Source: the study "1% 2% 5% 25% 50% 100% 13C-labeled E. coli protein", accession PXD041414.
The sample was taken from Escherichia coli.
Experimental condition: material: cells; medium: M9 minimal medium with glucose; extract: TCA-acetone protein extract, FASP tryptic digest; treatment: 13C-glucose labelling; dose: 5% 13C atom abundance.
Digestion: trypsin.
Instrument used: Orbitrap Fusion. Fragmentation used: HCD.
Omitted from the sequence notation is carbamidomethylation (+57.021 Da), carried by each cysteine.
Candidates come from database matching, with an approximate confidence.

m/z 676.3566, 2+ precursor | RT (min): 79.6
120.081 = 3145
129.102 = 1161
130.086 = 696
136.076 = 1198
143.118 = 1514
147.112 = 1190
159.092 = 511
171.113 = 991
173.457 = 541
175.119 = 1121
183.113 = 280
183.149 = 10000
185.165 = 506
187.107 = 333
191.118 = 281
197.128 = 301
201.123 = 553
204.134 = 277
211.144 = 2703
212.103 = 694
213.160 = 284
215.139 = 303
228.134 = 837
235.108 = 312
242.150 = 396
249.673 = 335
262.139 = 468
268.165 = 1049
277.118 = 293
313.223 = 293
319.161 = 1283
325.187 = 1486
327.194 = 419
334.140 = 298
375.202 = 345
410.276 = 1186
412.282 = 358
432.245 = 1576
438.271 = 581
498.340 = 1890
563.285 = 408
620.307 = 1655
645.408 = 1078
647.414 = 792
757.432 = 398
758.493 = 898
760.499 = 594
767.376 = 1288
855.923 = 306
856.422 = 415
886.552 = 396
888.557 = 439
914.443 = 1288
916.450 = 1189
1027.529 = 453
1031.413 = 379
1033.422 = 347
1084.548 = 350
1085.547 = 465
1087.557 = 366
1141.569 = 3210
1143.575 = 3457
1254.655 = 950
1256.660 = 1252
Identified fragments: 120.08 F immonium, 129.10 y(1)-H2O, 130.09 y(1)-NH3, 143.12 internal LG-CO, 147.11 y(1), 171.11 internal LG, 183.15 a(2), 211.14 b(2), 228.13 internal LGG, 262.14 y(2), 268.17 b(3), 319.16 y(3), 325.19 b(4), 375.20 internal GGLF, 410.28 a(5), 432.25 y(4), 438.27 b(5), 563.29 y(5), 620.31 y(6), 767.38 y(7), 914.44 y(8), 1027.53 y(9), 1084.55 y(10), 1085.55 y(10) isotope, 1141.57 y(11), 1254.66 y(12)
Possible sequences: {"PLGGLFFGMLGDK": "near certain, 99%"}
Elemental formula: C64H98N14O16S
Calculated monoisotopic mass: 1350.7006 Da
Precursor mass error: -1.4 ppm
Backbone bonds with an ion: 12 of 12
From protein: Proline/betaine transporter (proP, P0C0L8)
Residues: 80-92
Protein's organism: Escherichia coli